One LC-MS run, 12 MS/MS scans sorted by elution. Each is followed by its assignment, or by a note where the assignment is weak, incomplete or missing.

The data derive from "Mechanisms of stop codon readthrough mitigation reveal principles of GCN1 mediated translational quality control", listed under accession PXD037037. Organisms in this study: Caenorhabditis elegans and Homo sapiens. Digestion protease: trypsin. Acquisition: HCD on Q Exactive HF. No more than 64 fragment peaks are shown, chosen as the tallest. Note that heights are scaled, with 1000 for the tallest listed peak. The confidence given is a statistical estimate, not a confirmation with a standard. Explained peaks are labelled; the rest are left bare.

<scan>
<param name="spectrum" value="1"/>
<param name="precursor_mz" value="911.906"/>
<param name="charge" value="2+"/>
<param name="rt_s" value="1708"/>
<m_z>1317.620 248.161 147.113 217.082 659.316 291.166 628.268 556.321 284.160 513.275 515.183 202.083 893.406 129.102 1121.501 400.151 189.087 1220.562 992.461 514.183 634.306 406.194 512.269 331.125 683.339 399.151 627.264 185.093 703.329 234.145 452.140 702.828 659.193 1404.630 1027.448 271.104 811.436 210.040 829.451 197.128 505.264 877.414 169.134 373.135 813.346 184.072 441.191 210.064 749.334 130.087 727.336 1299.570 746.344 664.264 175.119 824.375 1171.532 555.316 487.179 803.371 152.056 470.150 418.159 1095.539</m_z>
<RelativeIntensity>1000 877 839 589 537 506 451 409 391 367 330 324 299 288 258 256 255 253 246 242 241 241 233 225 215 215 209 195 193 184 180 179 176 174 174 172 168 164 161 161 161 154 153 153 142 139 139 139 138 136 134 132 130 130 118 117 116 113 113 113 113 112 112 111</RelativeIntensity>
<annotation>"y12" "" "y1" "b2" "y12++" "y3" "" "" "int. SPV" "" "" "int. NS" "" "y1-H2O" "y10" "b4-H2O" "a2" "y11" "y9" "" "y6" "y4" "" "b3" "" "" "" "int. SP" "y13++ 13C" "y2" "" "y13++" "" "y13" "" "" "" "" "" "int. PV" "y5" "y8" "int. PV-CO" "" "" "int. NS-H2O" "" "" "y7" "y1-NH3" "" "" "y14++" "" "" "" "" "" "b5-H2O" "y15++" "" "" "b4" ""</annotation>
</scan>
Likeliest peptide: SENSSPVEDKDEVDGSK at M+1
Estimated confidence: 0.99
Modified residues: none; Share of listed intensity explained: 57%; Organism: Caenorhabditis elegans; Order taken from the database: S1-E2

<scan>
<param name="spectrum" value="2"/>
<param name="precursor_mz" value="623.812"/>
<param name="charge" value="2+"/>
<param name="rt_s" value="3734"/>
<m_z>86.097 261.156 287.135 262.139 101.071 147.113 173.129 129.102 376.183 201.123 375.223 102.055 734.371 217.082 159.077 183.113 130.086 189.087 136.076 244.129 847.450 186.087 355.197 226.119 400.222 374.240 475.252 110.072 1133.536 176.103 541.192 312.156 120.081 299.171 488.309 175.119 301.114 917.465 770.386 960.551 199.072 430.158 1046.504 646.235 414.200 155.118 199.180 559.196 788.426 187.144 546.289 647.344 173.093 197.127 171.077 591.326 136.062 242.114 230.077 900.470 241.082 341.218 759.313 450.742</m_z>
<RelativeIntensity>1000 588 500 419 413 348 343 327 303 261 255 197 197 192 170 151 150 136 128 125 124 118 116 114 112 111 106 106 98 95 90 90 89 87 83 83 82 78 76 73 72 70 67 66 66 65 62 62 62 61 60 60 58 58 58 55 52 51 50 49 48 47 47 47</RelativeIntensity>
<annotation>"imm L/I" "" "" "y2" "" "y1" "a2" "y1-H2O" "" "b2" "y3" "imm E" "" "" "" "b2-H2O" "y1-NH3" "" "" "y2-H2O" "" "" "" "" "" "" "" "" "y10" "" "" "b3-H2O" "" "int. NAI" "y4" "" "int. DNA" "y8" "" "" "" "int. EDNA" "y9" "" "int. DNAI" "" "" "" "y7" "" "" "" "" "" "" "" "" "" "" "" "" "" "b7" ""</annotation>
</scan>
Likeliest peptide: LSEEDNAILN(deam)K
Estimated confidence: 0.90
Modified residues: deamidation on N10; Share of listed intensity explained: 46%; Organism: Caenorhabditis elegans; Order taken from the database: D5-A7

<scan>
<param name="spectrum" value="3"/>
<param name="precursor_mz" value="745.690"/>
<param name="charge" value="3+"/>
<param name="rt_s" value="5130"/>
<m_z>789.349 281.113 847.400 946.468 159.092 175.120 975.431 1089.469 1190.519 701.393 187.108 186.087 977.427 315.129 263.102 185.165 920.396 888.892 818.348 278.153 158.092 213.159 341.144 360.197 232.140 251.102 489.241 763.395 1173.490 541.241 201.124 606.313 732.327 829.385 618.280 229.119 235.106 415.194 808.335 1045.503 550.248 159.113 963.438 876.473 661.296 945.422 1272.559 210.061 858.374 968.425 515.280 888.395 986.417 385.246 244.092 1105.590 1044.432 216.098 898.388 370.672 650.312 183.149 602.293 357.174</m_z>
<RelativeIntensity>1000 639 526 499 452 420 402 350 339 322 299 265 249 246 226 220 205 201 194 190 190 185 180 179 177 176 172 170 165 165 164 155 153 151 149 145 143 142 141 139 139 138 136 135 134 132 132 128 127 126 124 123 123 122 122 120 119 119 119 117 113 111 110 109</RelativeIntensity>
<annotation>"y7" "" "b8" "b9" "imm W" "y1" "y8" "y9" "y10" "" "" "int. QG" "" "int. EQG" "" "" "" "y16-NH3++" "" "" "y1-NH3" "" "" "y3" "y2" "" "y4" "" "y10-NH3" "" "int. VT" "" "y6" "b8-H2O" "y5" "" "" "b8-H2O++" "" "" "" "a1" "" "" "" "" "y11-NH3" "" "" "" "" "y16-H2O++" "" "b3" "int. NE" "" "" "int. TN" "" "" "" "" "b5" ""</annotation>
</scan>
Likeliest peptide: K(cm)VVGC(cam)SSAVVTNWGNEEQGR
Estimated confidence: 0.75
Runners-up: anything else, probability 0.25

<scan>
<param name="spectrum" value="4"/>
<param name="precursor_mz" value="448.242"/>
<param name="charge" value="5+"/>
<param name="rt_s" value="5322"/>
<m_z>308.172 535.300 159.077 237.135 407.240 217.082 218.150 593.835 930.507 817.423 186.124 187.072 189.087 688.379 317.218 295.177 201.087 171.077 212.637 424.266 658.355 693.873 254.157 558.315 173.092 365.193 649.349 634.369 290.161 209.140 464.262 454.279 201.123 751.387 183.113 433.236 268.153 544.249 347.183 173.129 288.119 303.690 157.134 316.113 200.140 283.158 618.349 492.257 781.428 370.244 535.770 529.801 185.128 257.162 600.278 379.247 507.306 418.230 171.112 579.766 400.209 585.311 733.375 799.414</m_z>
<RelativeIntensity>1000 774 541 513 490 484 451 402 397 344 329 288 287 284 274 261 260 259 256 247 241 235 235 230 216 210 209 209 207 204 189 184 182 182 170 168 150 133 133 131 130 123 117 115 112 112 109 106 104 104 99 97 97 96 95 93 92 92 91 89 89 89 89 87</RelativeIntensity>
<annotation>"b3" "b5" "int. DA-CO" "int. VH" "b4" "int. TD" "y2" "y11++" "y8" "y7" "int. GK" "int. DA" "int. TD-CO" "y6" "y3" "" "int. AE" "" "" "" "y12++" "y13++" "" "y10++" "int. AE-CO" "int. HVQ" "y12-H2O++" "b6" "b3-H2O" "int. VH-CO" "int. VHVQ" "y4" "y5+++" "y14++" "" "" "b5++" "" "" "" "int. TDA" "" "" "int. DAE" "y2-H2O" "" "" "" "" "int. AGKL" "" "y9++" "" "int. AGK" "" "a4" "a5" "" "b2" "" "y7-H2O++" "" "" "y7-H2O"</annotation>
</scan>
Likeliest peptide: AVHVQVTDAEAGKLESFHVAK at M+1
Estimated confidence: 0.99
Modified residues: none; Share of listed intensity explained: 77%; Organism: Caenorhabditis elegans; Order taken from the database: A1-V2, A20-K21

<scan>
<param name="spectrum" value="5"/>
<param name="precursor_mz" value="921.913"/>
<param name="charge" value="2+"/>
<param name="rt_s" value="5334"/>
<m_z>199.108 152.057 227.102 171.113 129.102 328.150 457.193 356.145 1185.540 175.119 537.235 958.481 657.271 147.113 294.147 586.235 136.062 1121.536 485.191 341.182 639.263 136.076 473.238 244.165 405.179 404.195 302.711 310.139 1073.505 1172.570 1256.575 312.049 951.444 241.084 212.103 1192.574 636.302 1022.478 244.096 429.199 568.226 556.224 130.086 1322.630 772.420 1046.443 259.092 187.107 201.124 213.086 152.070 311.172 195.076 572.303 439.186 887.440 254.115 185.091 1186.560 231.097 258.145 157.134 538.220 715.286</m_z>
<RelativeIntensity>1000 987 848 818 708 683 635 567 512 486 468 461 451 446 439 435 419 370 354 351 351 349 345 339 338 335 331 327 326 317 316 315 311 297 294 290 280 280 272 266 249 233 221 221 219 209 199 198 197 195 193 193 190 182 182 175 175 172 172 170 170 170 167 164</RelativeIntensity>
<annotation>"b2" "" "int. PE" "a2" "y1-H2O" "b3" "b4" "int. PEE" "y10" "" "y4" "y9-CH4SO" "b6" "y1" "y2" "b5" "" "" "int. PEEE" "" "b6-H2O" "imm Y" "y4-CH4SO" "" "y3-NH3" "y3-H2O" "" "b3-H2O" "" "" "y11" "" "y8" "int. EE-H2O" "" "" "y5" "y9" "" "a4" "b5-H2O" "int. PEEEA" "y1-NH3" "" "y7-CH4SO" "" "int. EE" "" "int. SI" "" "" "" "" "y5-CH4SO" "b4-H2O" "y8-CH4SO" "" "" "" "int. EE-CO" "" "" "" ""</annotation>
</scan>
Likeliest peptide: TPEEEAYADSIVDQM(ox)K at M+1
Estimated confidence: 0.99
Modified residues: oxidation on M15; Share of listed intensity explained: 66%; Organism: Caenorhabditis elegans; Order taken from the database: T1-P2, D9-I11, D13-Q14

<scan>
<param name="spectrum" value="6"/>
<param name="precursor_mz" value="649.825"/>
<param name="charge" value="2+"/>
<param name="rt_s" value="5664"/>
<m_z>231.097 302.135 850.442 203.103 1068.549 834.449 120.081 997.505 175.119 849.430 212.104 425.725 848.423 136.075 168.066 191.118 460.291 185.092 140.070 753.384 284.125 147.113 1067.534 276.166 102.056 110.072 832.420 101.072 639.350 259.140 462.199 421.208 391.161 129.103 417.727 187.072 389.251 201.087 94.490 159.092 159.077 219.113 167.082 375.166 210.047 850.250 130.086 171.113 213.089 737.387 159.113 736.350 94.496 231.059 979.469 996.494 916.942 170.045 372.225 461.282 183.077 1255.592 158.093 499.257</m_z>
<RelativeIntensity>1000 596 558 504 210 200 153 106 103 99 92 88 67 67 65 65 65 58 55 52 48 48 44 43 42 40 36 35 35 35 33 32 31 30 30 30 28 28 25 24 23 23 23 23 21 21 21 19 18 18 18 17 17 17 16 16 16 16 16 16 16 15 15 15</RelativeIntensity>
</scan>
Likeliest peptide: unidentified

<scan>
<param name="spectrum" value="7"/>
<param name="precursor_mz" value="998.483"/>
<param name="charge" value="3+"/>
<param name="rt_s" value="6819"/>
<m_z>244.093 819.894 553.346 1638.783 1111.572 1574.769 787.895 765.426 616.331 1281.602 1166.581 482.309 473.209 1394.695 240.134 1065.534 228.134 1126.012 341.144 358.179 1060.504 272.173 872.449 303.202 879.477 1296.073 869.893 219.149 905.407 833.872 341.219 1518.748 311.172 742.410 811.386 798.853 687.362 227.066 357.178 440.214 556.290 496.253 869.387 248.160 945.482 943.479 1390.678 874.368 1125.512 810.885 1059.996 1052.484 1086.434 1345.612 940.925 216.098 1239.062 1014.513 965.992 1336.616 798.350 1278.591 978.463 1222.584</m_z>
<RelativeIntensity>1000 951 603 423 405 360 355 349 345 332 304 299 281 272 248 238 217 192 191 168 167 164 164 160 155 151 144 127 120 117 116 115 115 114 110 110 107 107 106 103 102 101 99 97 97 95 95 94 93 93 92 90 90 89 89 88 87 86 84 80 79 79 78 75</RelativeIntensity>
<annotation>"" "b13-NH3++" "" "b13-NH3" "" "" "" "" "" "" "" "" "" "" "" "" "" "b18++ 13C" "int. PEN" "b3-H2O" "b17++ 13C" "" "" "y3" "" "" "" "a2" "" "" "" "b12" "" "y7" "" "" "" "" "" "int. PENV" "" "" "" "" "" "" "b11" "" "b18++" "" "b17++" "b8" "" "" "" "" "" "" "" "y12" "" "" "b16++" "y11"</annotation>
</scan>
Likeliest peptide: VFEYIDREPQIQHNGEYMPENVVGK at M+2
Estimated confidence: 0.55
Runners-up: VFEYIDREPQIQHN(deam)GEYMPENVVGK at M+1, probability 0.10; VFEYIDREPQ(deam)IQHNGEYMPENVVGK at M+1, probability 0.05; anything else, probability 0.30

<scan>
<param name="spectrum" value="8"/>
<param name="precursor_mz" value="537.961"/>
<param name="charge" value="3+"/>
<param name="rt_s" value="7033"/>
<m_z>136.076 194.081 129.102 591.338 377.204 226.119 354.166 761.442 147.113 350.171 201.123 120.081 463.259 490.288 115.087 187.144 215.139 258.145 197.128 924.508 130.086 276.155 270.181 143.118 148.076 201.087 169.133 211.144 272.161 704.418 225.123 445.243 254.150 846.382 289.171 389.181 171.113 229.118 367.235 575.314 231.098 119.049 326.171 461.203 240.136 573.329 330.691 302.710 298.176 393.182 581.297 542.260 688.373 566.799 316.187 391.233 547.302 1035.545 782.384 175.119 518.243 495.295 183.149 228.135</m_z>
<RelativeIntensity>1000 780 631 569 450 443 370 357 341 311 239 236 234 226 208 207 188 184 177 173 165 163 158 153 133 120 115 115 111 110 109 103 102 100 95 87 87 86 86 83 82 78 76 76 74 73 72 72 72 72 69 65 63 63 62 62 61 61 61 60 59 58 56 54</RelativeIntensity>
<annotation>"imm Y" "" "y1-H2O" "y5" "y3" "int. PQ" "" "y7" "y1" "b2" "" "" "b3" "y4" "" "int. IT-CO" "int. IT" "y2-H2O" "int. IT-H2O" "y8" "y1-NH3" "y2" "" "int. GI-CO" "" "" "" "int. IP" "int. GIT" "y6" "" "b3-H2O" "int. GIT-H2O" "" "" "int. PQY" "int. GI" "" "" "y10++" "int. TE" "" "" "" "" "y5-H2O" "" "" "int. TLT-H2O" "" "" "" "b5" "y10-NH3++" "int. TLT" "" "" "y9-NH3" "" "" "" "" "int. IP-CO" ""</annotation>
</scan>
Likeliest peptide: YK(cm)IPQYGITLTEK
Estimated confidence: 0.75
Runners-up: anything else, probability 0.25

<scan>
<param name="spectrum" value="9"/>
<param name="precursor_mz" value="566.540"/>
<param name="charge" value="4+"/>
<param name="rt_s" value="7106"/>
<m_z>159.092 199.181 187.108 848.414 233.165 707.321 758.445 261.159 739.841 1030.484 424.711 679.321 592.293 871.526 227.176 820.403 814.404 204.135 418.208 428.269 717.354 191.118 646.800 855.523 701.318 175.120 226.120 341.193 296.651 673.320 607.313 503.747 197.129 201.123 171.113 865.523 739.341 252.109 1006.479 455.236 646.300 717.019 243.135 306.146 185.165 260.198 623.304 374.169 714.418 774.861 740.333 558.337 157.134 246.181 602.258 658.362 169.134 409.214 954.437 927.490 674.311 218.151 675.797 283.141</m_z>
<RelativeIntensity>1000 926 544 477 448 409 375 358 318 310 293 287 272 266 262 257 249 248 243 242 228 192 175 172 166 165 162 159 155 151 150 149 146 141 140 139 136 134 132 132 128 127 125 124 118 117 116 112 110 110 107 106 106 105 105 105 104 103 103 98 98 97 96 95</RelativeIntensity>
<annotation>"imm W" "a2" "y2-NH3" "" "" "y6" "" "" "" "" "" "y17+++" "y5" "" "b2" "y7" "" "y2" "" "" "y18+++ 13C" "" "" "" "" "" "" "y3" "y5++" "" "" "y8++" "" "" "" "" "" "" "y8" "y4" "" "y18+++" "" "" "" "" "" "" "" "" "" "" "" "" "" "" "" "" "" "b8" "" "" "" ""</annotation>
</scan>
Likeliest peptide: LLNESRDVLSEWLDHNHGK at M+1
Estimated confidence: 0.99
Modified residues: none; Share of listed intensity explained: 40%; Organism: Caenorhabditis elegans; Order taken from the database: N3-V8, L9-E11, G18-K19

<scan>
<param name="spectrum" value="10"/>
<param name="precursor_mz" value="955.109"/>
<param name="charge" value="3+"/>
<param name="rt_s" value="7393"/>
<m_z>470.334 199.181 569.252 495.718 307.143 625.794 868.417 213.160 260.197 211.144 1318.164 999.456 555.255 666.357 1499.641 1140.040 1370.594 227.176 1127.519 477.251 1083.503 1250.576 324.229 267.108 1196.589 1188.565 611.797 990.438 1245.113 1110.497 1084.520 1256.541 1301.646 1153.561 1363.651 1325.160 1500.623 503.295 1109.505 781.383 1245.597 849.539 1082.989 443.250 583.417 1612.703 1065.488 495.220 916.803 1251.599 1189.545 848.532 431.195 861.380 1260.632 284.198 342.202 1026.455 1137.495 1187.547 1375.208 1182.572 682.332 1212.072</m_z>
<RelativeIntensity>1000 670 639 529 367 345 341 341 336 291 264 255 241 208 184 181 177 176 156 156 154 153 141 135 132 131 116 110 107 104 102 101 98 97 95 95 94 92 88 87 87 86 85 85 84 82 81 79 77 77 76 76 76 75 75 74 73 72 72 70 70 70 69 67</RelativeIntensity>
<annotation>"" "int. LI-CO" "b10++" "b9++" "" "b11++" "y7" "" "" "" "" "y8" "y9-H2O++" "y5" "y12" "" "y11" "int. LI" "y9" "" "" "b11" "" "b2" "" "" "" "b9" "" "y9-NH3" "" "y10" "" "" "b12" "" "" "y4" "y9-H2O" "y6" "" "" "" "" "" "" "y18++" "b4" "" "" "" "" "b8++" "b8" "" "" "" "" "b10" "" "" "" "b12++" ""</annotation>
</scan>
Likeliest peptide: HELDTHGAEFLIENEQMSDYSQIR at M+1
Estimated confidence: 0.99
Modified residues: none; Share of listed intensity explained: 49%; Organism: Caenorhabditis elegans; Order taken from the database: H1-E2, L3-D4, T5-H6, G7-A8, S21-R24

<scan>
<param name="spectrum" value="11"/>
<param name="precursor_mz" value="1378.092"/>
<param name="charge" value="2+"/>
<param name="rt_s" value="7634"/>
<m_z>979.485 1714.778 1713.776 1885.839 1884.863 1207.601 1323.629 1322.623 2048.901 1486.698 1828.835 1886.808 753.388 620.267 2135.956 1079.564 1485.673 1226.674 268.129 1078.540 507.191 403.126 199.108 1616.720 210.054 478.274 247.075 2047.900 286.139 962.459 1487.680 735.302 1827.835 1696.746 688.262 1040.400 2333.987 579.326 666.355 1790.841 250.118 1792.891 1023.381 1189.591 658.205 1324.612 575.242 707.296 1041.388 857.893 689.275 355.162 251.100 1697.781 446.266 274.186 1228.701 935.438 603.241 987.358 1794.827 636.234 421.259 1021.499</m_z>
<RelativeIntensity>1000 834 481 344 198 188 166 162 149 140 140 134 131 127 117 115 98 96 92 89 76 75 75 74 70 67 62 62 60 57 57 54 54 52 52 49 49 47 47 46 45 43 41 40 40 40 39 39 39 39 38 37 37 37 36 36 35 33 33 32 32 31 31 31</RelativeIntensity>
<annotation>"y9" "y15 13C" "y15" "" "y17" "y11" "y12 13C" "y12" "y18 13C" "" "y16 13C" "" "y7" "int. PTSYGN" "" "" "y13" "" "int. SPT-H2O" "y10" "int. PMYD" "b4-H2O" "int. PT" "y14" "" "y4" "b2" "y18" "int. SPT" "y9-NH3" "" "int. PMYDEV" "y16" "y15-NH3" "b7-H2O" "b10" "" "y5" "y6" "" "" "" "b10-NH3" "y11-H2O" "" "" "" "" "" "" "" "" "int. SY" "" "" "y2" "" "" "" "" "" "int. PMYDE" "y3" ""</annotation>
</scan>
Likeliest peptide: MDSSPTSYGNPMYDEVPESSTGFVR at M+2
Estimated confidence: 0.80
Runners-up: MDSSPTSYGN(deam)PMYDEVPESSTGFVR at M+1, probability 0.15

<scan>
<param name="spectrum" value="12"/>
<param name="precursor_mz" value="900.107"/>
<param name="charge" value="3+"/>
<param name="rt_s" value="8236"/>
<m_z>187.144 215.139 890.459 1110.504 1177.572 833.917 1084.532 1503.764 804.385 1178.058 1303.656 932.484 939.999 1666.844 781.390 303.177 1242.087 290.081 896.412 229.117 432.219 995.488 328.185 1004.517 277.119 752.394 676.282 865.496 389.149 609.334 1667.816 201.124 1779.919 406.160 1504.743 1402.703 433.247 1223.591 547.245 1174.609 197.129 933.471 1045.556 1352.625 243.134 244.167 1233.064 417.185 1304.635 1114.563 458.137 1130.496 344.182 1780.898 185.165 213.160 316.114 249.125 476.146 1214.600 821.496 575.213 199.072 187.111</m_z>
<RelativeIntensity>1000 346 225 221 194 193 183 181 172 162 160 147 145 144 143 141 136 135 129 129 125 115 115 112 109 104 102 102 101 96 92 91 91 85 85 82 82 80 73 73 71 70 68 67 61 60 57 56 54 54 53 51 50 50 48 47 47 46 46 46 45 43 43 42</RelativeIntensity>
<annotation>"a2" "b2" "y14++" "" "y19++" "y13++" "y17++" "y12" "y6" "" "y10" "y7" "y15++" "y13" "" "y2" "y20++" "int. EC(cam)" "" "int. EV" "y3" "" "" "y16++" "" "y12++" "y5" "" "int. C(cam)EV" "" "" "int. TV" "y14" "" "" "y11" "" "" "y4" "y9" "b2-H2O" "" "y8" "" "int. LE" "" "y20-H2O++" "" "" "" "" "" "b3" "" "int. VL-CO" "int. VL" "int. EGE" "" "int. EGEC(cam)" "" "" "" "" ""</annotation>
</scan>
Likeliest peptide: TLEGEC(cam)EVLYTVEEIKKEDEQR at M+1
Estimated confidence: 0.99
Modified residues: carbamidomethylation on C6; Share of listed intensity explained: 68%; Organism: Caenorhabditis elegans; Order taken from the database: T1-L2, G4-E5, Q21-R22